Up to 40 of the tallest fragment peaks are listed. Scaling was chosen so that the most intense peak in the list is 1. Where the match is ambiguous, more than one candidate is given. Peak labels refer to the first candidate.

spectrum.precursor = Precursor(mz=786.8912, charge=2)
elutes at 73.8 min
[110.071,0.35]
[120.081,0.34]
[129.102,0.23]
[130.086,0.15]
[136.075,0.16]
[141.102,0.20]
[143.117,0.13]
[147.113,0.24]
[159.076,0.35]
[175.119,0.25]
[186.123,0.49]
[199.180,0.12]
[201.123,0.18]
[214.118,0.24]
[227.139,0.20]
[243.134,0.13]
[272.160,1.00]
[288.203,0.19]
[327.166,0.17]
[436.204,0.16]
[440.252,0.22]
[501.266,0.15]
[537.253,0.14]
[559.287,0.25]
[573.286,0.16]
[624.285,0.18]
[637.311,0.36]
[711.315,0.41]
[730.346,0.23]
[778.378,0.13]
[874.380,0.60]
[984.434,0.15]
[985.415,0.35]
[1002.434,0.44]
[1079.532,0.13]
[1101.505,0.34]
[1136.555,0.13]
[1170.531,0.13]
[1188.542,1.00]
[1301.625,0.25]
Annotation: y1-H2O 129.102, y1-NH3 130.086, immonium Y 136.075, y1 147.113, b2 159.076, internal LS 201.123, b3 272.160, y4 436.204, y5 537.253, y6 624.285, y7 711.315, parent-NH3++ 778.378, y8 874.380, y9-H2O 984.434, y9-NH3 985.415, y9 1002.434, y10 1101.505, y11-H2O 1170.531, y11 1188.542, y12 1301.625
Candidate sequences:
  SALLSVQYSSTSSDK	99%
Mods: none
Elemental formula: C66H109N17O27
Precursor mass error: -0.0 ppm
Explained intensity: 60%
Bonds covered: 11 of 14
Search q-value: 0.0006
Organism: Mus musculus

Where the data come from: The sample comes from Mus musculus. Recorded for this sample: genotype: wild type. The peptides result from digestion with trypsin. Peptides were fragmented with HCD and the spectra were recorded on Q Exactive Plus.